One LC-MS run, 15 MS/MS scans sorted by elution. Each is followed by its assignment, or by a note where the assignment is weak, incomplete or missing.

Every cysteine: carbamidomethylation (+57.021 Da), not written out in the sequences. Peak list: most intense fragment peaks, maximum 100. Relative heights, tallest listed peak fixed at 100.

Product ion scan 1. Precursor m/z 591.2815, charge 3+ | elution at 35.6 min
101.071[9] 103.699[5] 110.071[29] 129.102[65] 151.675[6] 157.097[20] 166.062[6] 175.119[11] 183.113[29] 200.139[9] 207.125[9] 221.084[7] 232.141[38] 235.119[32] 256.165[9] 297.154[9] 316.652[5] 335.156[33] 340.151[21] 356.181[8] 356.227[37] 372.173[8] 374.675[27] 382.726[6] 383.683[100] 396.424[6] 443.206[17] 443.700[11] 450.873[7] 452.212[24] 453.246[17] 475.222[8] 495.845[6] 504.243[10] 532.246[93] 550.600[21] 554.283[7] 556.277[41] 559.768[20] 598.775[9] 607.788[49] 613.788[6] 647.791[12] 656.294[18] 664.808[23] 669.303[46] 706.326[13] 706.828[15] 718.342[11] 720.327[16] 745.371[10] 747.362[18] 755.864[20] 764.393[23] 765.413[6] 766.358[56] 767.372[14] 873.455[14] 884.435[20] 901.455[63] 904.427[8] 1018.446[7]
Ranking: none found

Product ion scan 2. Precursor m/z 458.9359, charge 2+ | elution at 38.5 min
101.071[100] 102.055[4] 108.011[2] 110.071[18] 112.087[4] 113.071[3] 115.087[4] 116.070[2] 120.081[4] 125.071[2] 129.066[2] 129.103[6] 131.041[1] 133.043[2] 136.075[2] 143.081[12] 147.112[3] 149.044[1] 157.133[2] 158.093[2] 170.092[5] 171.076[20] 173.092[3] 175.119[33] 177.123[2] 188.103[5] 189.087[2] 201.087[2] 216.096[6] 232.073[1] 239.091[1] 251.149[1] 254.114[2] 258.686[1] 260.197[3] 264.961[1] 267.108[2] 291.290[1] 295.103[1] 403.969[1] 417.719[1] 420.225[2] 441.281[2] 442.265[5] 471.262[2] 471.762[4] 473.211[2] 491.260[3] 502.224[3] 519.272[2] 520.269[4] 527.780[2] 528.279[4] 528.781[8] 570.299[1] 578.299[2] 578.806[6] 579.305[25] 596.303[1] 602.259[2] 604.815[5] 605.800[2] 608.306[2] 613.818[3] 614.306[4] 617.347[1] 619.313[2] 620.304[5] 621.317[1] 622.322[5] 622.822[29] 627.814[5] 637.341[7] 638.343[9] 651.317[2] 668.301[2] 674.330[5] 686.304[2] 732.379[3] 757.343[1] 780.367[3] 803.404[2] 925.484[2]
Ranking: not identified

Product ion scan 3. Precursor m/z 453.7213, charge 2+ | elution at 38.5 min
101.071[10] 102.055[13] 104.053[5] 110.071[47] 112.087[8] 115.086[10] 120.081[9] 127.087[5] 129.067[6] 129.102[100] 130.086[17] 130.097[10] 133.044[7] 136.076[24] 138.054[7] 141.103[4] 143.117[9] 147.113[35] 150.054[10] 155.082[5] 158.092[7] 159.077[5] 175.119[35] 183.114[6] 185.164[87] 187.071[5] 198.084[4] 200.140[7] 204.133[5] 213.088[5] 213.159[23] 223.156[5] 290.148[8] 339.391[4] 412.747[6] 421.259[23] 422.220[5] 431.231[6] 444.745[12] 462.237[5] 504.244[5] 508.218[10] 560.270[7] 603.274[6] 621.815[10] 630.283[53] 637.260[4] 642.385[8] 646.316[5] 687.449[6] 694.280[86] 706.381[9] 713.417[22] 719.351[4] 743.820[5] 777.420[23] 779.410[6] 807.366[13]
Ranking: {"VIGEGEM(+15.99)R": 0.45, "VLGEGEM(+15.99)R": 0.45}
Assigned peaks, assuming the first:
| m/z | ion |
|---|---|
| 175.119 | y1 |
| 508.218 | y4 |
| 637.260 | y5 |
| 694.280 | y6 |
| 807.366 | y7 |
| 213.159 | b2 |
| 158.092 | y1-NH3 |
| 630.283 | y6-CH4SO |
| 185.164 | a2 |
| 102.055 | E immonium |
| 104.053 | M immonium |
| 112.087 | R-NH3 immonium |

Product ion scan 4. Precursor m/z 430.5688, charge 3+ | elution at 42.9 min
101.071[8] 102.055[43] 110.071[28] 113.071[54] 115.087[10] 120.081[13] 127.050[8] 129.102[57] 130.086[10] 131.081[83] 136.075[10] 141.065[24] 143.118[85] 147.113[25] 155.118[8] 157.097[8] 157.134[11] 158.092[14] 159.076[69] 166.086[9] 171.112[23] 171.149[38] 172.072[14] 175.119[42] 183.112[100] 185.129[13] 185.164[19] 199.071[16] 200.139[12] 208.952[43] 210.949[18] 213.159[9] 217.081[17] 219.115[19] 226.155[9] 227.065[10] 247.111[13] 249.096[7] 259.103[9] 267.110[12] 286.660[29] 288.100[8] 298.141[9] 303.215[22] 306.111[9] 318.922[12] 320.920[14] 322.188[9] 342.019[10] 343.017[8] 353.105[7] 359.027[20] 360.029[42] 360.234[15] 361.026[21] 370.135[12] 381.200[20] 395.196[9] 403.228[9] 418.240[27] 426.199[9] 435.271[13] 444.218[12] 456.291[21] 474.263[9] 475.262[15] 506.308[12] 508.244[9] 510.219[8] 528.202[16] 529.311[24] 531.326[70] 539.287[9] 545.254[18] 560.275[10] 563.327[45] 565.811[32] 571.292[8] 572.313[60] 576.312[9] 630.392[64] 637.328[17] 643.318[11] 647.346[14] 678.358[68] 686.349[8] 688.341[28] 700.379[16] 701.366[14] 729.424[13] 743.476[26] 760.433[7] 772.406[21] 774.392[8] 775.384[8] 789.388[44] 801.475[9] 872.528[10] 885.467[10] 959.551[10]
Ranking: unassigned

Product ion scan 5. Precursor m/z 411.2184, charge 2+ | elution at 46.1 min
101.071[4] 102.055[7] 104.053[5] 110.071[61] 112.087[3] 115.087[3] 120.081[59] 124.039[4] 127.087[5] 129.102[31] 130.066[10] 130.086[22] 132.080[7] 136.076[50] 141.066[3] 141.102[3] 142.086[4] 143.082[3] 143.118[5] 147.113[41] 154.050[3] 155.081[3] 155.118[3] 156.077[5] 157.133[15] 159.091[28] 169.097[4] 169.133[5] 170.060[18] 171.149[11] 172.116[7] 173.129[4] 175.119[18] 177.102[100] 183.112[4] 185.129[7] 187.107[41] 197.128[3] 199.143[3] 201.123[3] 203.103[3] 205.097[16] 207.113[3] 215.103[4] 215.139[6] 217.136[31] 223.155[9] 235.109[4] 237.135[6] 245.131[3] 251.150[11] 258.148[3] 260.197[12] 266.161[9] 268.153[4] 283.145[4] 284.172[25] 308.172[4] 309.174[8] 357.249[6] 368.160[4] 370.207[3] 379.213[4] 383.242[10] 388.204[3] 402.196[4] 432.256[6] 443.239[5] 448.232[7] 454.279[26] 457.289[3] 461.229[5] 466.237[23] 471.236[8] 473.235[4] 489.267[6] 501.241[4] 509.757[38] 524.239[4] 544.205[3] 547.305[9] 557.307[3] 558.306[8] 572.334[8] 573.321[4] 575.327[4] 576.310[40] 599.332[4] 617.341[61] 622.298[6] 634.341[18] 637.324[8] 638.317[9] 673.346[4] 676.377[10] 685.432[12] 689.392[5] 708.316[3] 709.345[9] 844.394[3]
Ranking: unassigned

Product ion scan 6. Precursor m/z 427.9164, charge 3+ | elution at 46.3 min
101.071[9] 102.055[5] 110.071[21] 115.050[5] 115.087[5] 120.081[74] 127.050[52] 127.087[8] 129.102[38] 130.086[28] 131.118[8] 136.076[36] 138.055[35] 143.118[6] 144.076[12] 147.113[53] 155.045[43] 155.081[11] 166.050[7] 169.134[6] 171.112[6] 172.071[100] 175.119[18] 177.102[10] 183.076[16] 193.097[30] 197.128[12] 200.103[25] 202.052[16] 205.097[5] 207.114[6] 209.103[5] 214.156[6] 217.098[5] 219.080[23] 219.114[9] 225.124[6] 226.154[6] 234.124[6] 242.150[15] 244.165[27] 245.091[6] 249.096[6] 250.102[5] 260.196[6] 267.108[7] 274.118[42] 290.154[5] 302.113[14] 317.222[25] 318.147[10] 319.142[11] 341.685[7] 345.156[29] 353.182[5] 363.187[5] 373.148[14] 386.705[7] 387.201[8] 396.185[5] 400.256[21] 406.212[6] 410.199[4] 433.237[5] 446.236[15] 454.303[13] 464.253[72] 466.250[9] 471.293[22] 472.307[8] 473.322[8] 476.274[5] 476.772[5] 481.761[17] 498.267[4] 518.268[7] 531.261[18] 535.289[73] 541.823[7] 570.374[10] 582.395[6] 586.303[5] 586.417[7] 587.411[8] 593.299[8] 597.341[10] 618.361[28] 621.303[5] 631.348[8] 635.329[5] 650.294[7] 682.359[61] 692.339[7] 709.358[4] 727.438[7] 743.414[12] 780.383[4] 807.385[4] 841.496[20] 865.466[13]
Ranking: {"AQIQMQKPLPK": 0.90}
Assigned peaks:
| m/z | ion |
|---|---|
| 147.113 | y1 |
| 244.165 | y2 |
| 454.303 | y4 |
| 582.395 | y5 |
| 841.496 | y7 |
| 541.823 | y9++ |
| 200.103 | b2 |
| 129.102 | y1-H2O |
| 130.086 | y1-NH3 |
| 226.154 | y2-H2O |
| 476.772 | y8-NH3++ |
| 597.341 | y10-NH3++ |
| 183.076 | b2-NH3 |
| 406.212 | b7-NH3++ |
| 101.071 | Q immonium |
Apparently also in the isolation window: GNFAM(+15.99)GIK, 2+, precursor 427.21. Ions: b2 172.071, y2 260.196, b3 319.142, y4 464.253, y5 535.289, y6 682.359

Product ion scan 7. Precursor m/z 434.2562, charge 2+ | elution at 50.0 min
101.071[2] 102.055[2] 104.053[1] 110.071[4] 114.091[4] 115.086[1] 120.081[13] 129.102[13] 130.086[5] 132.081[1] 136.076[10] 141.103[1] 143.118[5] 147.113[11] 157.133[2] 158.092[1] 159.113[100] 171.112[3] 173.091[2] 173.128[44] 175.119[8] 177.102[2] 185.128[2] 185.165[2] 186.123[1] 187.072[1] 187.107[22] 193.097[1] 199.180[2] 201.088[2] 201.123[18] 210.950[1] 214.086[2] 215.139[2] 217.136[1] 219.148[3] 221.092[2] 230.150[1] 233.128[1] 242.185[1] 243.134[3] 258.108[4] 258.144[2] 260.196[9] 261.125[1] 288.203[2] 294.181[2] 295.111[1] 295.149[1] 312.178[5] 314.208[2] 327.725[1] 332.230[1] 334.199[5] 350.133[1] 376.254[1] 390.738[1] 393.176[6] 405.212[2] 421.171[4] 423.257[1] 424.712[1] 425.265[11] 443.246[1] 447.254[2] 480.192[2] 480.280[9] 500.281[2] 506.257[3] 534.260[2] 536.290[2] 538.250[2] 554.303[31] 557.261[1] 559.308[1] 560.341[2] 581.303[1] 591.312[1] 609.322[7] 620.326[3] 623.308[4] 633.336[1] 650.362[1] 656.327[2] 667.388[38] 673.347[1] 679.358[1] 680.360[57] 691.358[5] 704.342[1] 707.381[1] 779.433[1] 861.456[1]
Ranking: {"SLIEIHR": 0.90}
Assigned peaks:
| m/z | ion |
|---|---|
| 175.119 | y1 |
| 312.178 | y2 |
| 425.265 | y3 |
| 554.303 | y4 |
| 667.388 | y5 |
| 334.199 | y5++ |
| 390.738 | y6++ |
| 201.123 | b2 |
| 314.208 | b3 |
| 443.246 | b4 |
| 158.092 | y1-NH3 |
| 295.149 | y2-NH3 |
| 536.290 | y4-H2O |
| 650.362 | y5-NH3 |
| 173.128 | a2 |
| 102.055 | E immonium |
| 110.071 | H immonium |

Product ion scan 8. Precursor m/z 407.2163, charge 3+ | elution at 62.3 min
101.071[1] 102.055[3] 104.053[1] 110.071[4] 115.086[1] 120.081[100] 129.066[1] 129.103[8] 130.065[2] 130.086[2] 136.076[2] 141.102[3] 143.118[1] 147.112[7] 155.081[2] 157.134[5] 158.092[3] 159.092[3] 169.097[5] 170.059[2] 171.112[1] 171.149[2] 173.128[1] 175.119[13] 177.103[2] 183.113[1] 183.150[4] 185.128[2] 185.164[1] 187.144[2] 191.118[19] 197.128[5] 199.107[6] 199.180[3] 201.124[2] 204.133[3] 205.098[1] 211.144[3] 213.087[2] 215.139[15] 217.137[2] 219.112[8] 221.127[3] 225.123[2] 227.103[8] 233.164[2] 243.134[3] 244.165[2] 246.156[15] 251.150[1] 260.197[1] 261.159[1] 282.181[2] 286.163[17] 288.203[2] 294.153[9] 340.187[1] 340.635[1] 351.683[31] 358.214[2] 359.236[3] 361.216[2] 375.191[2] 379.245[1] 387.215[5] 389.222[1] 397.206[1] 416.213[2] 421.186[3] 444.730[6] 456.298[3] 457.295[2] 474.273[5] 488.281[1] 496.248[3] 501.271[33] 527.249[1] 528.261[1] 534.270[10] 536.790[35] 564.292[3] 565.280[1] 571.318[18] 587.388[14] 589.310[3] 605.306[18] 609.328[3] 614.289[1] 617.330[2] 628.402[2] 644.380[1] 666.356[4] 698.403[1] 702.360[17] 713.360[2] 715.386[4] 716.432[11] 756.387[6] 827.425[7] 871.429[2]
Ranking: {"FALDREIEAR": 0.90}
Assigned peaks:
| m/z | ion |
|---|---|
| 175.119 | y1 |
| 246.156 | y2 |
| 488.281 | y4 |
| 617.330 | y5 |
| 387.215 | y6++ |
| 444.730 | y7++ |
| 501.271 | y8++ |
| 536.790 | y9++ |
| 219.112 | b2 |
| 158.092 | y1-NH3 |
| 871.429 | y7-NH3 |
| 191.118 | a2 |
| 157.134 | internal-AL-CO |
| 185.128 | internal-AL |
| 215.139 | internal-EI-CO |
| 225.123 | internal-EI-H2O |
| 243.134 | internal-EI |
| 102.055 | E immonium |
| 120.081 | F immonium |

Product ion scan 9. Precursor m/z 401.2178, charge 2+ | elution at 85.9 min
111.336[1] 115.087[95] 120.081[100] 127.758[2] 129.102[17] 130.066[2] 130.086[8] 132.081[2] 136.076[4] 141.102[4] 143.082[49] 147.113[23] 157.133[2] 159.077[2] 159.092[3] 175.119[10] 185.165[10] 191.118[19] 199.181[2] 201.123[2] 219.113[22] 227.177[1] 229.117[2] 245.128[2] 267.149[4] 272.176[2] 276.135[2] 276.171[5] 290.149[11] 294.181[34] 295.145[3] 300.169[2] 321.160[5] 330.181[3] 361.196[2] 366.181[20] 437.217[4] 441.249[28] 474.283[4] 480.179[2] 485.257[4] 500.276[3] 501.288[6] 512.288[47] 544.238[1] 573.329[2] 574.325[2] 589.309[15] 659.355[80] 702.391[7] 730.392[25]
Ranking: {"AAFAFFK": 0.95}
Assigned peaks:
| m/z | ion |
|---|---|
| 147.113 | y1 |
| 294.181 | y2 |
| 441.249 | y3 |
| 512.288 | y4 |
| 659.355 | y5 |
| 330.181 | y5++ |
| 730.392 | y6 |
| 143.082 | b2 |
| 290.149 | b3 |
| 129.102 | y1-H2O |
| 130.086 | y1-NH3 |
| 276.171 | y2-H2O |
| 115.087 | a2 |
| 191.118 | internal-AF-CO |
| 219.113 | internal-AF |
| 267.149 | internal-FF-CO |
| 295.145 | internal-FF |
| 366.181 | internal-FAF |
| 437.217 | internal-AFAF |
| 120.081 | F immonium |

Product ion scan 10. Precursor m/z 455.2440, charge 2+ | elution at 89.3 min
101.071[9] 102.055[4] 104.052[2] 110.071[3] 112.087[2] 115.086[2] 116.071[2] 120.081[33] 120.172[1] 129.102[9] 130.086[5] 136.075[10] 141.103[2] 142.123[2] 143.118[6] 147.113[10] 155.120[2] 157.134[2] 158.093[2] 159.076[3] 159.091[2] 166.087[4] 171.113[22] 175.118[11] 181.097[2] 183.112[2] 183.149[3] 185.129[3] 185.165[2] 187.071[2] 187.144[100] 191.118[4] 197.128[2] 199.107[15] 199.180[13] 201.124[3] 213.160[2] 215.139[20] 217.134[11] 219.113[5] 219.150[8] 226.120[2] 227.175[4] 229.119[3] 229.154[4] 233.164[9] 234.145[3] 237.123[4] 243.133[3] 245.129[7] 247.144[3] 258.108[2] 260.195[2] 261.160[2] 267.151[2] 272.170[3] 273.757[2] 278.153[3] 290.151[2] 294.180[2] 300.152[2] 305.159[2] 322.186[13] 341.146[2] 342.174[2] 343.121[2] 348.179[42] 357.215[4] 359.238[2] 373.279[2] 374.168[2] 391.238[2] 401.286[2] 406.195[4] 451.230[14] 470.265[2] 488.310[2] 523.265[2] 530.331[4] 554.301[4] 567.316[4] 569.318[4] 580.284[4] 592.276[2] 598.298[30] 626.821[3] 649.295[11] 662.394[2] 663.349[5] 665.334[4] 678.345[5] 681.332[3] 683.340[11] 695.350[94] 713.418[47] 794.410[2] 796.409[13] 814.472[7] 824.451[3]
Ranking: {"TLPFEFR": 0.90}
Assigned peaks:
| m/z | ion |
|---|---|
| 175.118 | y1 |
| 322.186 | y2 |
| 451.230 | y3 |
| 598.298 | y4 |
| 695.350 | y5 |
| 348.179 | y5++ |
| 215.139 | b2 |
| 158.093 | y1-NH3 |
| 305.159 | y2-NH3 |
| 580.284 | y4-H2O |
| 197.128 | b2-H2O |
| 294.180 | b3-H2O |
| 187.144 | a2 |
| 217.134 | internal-PF-CO |
| 245.129 | internal-PF |
| 374.168 | internal-PFE |
| 102.055 | E immonium |
| 112.087 | R-NH3 immonium |
| 120.081 | F immonium |

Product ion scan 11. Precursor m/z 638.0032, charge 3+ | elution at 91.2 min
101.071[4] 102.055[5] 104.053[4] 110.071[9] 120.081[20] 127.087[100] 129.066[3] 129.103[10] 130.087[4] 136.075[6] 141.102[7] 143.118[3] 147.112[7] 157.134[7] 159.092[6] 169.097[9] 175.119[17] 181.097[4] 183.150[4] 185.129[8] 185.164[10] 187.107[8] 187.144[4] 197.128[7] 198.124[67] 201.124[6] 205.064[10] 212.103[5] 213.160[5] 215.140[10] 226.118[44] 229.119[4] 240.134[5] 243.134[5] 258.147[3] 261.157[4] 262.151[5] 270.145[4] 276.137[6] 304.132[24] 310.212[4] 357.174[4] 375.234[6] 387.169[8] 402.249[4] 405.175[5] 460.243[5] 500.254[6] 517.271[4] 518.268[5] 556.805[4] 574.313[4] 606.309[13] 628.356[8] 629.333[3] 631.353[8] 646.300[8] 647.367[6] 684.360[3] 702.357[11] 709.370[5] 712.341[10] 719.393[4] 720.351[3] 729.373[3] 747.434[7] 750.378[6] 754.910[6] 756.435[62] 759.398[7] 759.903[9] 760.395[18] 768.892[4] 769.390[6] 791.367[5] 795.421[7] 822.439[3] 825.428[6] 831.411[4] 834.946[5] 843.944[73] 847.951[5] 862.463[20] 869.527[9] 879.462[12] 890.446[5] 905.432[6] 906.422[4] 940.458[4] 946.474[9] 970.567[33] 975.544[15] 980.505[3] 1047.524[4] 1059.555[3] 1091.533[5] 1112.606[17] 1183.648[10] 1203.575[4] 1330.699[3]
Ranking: not identified

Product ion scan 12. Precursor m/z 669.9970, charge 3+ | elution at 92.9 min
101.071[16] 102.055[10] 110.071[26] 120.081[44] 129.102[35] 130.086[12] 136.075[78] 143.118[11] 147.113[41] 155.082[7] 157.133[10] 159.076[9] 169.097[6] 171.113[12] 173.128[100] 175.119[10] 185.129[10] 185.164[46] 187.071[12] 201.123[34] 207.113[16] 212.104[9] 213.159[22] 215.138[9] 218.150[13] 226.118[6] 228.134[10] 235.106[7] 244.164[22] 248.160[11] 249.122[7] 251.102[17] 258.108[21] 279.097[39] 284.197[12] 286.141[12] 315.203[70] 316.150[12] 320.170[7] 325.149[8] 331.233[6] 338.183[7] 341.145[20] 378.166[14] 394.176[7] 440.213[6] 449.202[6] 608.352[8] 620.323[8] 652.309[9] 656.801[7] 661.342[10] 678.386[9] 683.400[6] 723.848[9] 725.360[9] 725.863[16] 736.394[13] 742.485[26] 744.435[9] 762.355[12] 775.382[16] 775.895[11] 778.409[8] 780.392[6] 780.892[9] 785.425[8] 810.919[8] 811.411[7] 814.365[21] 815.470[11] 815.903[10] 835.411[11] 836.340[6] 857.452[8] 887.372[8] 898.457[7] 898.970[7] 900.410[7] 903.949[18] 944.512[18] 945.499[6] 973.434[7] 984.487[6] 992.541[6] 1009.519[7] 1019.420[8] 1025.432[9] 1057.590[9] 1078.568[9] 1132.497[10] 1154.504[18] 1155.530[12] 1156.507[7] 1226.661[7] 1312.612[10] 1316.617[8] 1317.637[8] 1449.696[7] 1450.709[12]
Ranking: {"YDVAICMYHDQALIPAK": 0.95}
Assigned peaks:
| m/z | ion |
|---|---|
| 147.113 | y1 |
| 218.150 | y2 |
| 315.203 | y3 |
| 992.541 | y9 |
| 723.848 | y12++ |
| 780.392 | y13++ |
| 815.903 | y14++ |
| 279.097 | b2 |
| 378.166 | b3 |
| 449.202 | b4 |
| 129.102 | y1-H2O |
| 130.086 | y1-NH3 |
| 201.123 | y2-NH3 |
| 251.102 | a2 |
| 284.197 | internal-VAI |
| 286.141 | internal-DVA |
| 101.071 | Q immonium |
| 110.071 | H immonium |
| 136.075 | Y immonium |
| 780.892 | y13++ isotope |

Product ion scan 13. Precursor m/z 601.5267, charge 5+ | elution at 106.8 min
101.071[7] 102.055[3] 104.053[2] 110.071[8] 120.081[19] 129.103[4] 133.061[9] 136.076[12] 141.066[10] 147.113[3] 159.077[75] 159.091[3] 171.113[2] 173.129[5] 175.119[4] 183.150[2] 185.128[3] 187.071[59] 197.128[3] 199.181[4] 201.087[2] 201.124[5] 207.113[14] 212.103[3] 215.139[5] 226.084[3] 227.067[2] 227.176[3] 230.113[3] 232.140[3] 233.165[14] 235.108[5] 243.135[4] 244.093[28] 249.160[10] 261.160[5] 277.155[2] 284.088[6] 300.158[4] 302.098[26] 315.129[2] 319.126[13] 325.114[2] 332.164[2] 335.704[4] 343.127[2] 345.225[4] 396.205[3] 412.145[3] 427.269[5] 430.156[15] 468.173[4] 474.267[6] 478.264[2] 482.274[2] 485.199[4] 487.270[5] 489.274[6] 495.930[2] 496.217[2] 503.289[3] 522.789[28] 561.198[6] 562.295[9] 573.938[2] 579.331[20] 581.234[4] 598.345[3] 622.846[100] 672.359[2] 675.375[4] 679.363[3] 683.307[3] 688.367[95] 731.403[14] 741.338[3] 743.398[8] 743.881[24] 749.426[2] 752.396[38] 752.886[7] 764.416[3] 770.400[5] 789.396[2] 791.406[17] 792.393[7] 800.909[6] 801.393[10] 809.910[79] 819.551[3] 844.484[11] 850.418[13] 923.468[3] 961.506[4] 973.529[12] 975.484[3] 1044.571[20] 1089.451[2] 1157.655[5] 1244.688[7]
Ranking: unidentified
Several fragments fit a peptide of similar m/z: DADQMSIAEIEKELGR, 3+, precursor 602.30. Ions: y1 175.119, b2 187.071, y2 232.140, b3 302.098, y3 345.225, b4 430.156, y4 474.267, b5 561.198, y6 731.403, y7 844.484, y8 973.529, y9 1044.571, y10 1157.655, y11 1244.688

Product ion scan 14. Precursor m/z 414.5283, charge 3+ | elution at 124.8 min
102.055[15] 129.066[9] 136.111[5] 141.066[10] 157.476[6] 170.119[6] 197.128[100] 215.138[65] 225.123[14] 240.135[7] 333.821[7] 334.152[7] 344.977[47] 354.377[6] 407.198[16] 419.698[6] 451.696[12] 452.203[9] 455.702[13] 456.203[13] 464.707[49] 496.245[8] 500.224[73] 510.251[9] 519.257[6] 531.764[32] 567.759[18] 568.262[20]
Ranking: unassigned

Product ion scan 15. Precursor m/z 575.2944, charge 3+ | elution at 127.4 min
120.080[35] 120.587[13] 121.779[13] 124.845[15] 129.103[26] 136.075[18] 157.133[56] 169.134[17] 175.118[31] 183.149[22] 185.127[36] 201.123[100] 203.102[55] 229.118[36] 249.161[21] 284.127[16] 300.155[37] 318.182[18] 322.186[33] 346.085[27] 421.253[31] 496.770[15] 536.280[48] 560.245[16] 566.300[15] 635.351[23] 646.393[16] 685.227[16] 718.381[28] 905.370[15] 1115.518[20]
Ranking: not identified

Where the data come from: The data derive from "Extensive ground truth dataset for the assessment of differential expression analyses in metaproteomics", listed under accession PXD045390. Digestion enzyme: trypsin. Run on Orbitrap Exploris 480, fragmented with HCD.